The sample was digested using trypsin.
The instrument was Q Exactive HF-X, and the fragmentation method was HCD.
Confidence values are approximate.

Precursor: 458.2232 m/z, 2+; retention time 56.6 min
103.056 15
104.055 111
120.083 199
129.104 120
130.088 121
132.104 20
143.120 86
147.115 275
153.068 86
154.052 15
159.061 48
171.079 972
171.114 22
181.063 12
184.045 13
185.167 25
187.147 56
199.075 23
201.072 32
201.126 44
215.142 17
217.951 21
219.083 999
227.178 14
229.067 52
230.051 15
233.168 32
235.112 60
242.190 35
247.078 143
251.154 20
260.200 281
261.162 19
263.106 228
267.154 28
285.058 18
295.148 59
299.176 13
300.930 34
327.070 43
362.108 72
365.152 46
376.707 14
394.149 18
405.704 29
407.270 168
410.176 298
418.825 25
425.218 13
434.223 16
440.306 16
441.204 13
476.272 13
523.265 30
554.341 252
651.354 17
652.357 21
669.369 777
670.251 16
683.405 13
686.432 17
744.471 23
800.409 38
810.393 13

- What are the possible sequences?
  DMDFFLK (0.99)

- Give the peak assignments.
  imm(M)	104.055
imm(F)	120.083
y1-H2O	129.104
y1-NH3	130.088
y1	147.115
a2	219.083
b2-H2O	229.067
internal FL-CO	233.168
internal DF-CO	235.112
y2-H2O	242.190
b2	247.078
y2	260.200
internal FL	261.162
internal DF	263.106
internal FF-CO	267.154
internal FF	295.148
b3	362.108
internal MDF	394.149
y3	407.270
internal DFF	410.176
internal DFFL	523.265
y4	554.341
y5-H2O	651.354
y5	669.369
y6	800.409

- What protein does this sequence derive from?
  Transcriptional repressor NrdR (nrdR, A0AAW9JWU6, Carnobacterium maltaromaticum), residues 136 to 142.